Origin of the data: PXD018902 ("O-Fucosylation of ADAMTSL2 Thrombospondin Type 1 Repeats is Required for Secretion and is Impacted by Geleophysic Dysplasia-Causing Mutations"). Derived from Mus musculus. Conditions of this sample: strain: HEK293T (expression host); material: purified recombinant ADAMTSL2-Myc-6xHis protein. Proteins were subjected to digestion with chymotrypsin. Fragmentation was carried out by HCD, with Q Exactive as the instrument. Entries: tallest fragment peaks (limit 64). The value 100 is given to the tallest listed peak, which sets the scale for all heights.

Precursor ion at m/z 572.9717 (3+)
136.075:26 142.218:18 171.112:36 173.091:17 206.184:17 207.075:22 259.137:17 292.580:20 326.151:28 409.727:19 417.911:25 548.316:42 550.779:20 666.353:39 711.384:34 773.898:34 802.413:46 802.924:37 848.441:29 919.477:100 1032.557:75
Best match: IGSQDALIAHYPRIY
Assignment confidence: high, 99%
Calculated mass: 1715.8995 Da
Precursor mass error: -3.6 ppm
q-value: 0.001
From protein: Splicing factor 3B subunit 1 (Sf3b1, Q99NB9)
Precursor neutral mass: 1715.893 Da
Interpreted peaks:
136.075 26 immonium Y
142.218 18 none
171.112 36 b2
173.091 17 none
206.184 17 none
207.075 22 none
259.137 17 none
292.580 20 none
326.151 28 none
409.727 19 none
417.911 25 none
548.316 42 y4
550.779 20 none
666.353 39 y11^2
711.384 34 y5
773.898 34 y13^2
802.413 46 y14^2
802.924 37 none
848.441 29 y6
919.477 100 y7
1032.557 75 y8